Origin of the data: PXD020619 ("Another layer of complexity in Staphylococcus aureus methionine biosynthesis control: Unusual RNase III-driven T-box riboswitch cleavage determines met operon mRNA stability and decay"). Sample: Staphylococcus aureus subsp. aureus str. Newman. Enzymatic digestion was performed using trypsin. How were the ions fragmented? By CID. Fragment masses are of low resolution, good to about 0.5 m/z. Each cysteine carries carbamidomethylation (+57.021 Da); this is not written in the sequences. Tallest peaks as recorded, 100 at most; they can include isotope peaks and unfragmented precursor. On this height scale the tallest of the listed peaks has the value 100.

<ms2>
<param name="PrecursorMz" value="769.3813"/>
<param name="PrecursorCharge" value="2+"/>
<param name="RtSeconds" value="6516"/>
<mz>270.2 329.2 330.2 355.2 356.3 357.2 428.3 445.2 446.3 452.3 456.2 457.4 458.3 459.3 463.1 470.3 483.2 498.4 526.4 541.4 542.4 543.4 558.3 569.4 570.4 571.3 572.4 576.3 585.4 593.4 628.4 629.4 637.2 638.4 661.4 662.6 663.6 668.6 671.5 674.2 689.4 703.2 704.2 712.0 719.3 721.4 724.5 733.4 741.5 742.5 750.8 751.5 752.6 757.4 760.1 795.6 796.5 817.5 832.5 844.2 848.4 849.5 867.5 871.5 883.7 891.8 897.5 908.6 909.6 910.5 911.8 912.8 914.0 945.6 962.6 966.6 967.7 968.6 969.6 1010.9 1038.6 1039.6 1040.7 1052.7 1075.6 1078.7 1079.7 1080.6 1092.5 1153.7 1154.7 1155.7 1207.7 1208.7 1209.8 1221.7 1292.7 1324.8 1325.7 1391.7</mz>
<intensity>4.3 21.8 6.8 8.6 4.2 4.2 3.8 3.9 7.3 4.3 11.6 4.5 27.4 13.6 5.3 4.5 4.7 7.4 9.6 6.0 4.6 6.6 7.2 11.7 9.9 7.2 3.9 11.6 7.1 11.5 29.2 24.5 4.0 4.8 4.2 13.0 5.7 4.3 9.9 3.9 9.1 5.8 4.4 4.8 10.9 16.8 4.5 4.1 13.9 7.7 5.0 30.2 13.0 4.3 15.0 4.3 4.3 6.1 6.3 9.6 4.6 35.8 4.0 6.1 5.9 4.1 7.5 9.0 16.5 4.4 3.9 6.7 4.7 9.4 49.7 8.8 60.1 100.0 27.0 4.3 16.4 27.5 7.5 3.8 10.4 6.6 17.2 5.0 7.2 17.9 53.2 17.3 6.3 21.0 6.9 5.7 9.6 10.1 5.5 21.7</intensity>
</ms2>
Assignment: MSDEILQQFEAVK
Chance of being right: 0.99
Mods: none
Elemental formula: C67H108N16O23S
Theoretical neutral mass: 1536.7494 Da
Intensity explained: 21%
Backbone bonds with an ion: 9 of 12
From protein: 5-methyltetrahydrofolate-homocysteine methyltransferase (metH, A0A0H3KAS5)
Residues: 543-555
Protein's organism: Staphylococcus aureus
Precursor neutral mass: 1536.748 Da
Residues whose order the peaks leave open: M1-E4
Annotated peaks: 962.6 y8, 849.5 y7, 1391.7 b12, 721.4 y6, 576.3 b5, 593.4 y5, 1075.6 y9, 1292.7 b11, 945.6 b8, 689.4 b6, 446.3 y4, 1092.5 b9, 558.3 b5-H2O, 832.5 y7-NH3, 817.5 b7, 1221.7 b10, 463.1 b4, 661.4 a6, 445.2 b4-H2O, 428.3 y4-H2O